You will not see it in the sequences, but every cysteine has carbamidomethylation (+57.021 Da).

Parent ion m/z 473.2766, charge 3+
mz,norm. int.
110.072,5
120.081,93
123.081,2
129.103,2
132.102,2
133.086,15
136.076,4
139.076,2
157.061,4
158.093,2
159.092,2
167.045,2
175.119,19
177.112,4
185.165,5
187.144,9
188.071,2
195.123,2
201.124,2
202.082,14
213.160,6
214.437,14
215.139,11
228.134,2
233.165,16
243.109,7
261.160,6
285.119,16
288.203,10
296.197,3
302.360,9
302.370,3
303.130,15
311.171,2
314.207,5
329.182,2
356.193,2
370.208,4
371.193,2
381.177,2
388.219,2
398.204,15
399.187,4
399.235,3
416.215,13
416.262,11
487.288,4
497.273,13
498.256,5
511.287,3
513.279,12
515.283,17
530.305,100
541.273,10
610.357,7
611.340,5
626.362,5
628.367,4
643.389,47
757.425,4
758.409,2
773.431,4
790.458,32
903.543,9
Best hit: SNTLVIFINQIR, 0.99
Theoretical neutral mass: 1416.8089 Da
Error: -0.7 ppm
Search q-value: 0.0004
Neutral mass: 1416.808 Da
Peak annotations: F immonium 120.08 | y1-NH3 158.09 | y1 175.12 | internal LV-CO 185.17 | internal TL-CO 187.14 | b2 202.08 | internal LV 213.16 | internal TL 215.14 | internal IN 228.13 | internal IF-CO 233.17 | internal NQ 243.11 | internal IF 261.16 | b3-H2O 285.12 | y2 288.20 | internal TLV-H2O 296.20 | b3 303.13 | internal NTL-H2O 311.17 | internal TLV 314.21 | internal NTL 329.18 | internal INQ 356.19 | a4 388.22 | b4-H2O 398.20 | b4-NH3 399.19 | y3-NH3 399.24 | b4 416.22 | y3 416.26 | a5 487.29 | b5-H2O 497.27 | b5-NH3 498.26 | y4-NH3 513.28 | b5 515.28 | y4 530.31 | b6-H2O 610.36 | b6-NH3 611.34 | y5-NH3 626.36 | b6 628.37 | y5 643.39 | b7-H2O 757.43 | b7-NH3 758.41 | y6-NH3 773.43 | y6 790.46 | y7 903.54

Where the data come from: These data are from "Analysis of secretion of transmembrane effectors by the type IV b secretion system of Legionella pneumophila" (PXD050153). The material is from Legionella pneumophila. For digestion, trypsin was used. Run on Q Exactive, fragmented with HCD.